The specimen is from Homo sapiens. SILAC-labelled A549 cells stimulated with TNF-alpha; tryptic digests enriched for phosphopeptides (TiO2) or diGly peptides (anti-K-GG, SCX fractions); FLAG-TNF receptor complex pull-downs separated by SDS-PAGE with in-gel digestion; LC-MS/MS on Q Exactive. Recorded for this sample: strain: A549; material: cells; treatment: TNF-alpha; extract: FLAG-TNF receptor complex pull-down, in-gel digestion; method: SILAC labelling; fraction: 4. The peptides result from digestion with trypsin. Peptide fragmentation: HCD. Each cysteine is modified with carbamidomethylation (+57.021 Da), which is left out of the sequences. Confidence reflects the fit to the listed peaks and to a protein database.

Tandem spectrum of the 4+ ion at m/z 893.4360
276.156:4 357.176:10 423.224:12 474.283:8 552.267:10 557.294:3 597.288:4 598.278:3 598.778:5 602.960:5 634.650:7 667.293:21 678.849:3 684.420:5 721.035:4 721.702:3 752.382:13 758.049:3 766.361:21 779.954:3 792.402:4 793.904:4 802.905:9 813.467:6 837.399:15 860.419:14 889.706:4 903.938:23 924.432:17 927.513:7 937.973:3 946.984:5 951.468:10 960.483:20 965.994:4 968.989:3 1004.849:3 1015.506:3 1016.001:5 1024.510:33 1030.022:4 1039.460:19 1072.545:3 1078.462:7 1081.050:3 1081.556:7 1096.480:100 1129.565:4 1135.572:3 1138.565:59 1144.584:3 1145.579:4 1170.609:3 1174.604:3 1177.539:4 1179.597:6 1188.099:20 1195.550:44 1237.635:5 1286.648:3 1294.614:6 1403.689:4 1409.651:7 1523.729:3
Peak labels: 276.16 y(2); 423.22 y(3); 552.27 y(4); 667.29 y(5); 766.36 y(6); 837.40 y(7); 924.43 y(8); 1039.46 y(9); 1096.48 y(10); 1195.55 y(11); 598.28 y(11)²⁺; 1294.61 y(12); 1409.65 y(13); 474.28 b(4); 684.42 b(6); 813.47 b(7); 927.51 b(8); 678.85 b(12)²⁺; 752.38 b(13)²⁺; 802.91 b(14)²⁺; 860.42 b(15)²⁺; 903.94 b(16)²⁺; 602.96 b(16)³⁺; 960.48 b(17)²⁺; 1024.51 b(18)²⁺; 1081.05 b(19)²⁺; 721.04 b(19)³⁺; 1138.57 b(20)²⁺; 1188.10 b(21)²⁺; 792.40 b(21)³⁺; 1237.64 b(22)²⁺; 1078.46 y(10)-H2O; 1177.54 y(11)-H2O; 793.90 b(14)-H2O²⁺; 951.47 b(17)-H2O²⁺; 1015.51 b(18)-H2O²⁺; 1016.00 b(18)-NH3²⁺; 1072.55 b(19)-NH3²⁺; 1129.57 b(20)-H2O²⁺; 357.18 int(IEN); 598.78 y(11)²⁺ isotope; 1081.56 b(19)²⁺ isotope
Shortlist: {"GLFRPIENKDDAFTDSLQLDVVGDSAVDEFEK with an M+1 precursor": 0.90}
Theoretical neutral mass: 3568.7209 Da | Share of listed intensity explained: 88% | Bond coverage: 23 of 31 | Source protein: Transcription factor E2F7 (E2F7, Q96AV8) | Position in protein: 106-137 | Order taken from the database: G1-R4, P5-I6, K9-A12, E31-K32